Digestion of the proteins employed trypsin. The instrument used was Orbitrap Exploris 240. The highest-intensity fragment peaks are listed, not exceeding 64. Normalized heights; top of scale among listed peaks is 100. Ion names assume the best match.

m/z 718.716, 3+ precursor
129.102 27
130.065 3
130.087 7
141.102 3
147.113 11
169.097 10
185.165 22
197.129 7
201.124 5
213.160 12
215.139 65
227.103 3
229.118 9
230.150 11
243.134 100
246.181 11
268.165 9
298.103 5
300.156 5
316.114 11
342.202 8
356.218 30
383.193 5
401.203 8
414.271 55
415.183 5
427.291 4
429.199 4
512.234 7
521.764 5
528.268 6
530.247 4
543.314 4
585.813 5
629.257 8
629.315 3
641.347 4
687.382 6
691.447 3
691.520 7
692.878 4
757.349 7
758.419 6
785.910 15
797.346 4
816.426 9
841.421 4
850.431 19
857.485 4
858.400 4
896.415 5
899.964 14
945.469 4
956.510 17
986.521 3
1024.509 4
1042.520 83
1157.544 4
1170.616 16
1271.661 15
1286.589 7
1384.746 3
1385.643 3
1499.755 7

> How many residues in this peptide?
19 amino acid residues.

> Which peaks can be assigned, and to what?
129.102: y1-H2O; 130.087: y1-NH3; 141.102: int(PA-CO); 147.113: y1; 169.097: int(PA); 185.165: int(LV-CO); 201.124: int(VE-CO); 213.160: int(LV); 215.139: a2; 227.103: int(PE); 229.118: int(VE); 230.150: int(TK); 243.134: b2; 246.181: y2; 268.165: int(PAV); 298.103: int(EAD-H2O); 300.156: int(VEA); 316.114: int(EAD); 342.202: int(ELV); 356.218: b3; 401.203: int(ADLT); 414.271: y4; 415.183: int(VEAD); 429.199: int(EADL); 521.764: y9++; 543.314: y5; 585.813: y10++; 629.257: int(PESWE); 692.878: y12++; 785.910: y14++; 816.426: y7; 841.421: y15-H2O++; 850.431: y15++; 899.964: y16++; 945.469: y8; 956.510: y17++; 1024.509: y9-H2O; 1042.520: y9; 1170.616: y10; 1271.661: y11; 1384.746: y12

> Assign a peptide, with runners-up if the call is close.
  LELVEADLTKPESWEPAVK | 99%

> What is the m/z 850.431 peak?
You are looking at y15++ at m/z 850.431, which corresponds to the last 15 residues (EADLTKPESWEPAVK), charge 2+.

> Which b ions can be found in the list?
b2 and b3.

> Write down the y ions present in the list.
y1, y2, y4, y5, y7, y8, y9, y10, y11, y12, y14, y15, y16 and y17.

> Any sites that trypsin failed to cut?
The peptide contains none.